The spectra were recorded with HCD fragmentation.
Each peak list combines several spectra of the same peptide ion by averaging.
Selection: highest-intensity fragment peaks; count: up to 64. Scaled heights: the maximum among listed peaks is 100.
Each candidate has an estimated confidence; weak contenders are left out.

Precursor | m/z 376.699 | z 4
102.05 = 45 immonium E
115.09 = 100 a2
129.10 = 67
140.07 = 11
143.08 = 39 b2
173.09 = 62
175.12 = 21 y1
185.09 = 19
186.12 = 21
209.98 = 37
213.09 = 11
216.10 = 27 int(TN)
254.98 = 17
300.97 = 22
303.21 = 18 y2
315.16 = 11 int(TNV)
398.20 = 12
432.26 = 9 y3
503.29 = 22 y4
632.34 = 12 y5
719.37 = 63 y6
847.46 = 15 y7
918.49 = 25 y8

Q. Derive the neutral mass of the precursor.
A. By the relation M = (m/z − 1.00728) × 4, M is 1502.767 Da.

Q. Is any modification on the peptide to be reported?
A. No, nothing to report.

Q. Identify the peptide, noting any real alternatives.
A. AAETNVAKSEAEKR
ID confidence: 99%
Next best: -

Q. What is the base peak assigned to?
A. At m/z 115.09 the ion is a2, which denotes the first 2 residues (AA), charge 1+, minus CO.

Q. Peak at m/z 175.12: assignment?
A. Peak at m/z 175.12, assigned y1: the last residue (R), charge 1+.

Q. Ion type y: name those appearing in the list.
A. y1, y2, y3, y4, y5, y6, y7 and y8.

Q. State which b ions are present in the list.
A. b2.